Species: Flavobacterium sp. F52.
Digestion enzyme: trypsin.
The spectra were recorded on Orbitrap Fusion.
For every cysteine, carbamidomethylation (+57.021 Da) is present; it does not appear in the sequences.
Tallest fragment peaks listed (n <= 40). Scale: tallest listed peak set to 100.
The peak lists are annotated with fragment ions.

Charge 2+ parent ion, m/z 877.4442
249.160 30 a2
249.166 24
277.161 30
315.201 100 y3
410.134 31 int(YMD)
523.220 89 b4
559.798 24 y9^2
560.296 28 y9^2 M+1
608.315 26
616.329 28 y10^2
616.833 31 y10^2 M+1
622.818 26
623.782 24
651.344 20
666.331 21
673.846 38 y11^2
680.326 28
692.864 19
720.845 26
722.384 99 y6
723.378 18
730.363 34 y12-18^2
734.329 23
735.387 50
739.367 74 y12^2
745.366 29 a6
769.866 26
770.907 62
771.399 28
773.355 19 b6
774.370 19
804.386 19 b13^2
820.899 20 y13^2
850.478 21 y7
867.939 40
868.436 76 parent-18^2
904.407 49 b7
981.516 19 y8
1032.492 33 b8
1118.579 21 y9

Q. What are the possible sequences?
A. IYMDIHMKPYFPAK [0.99]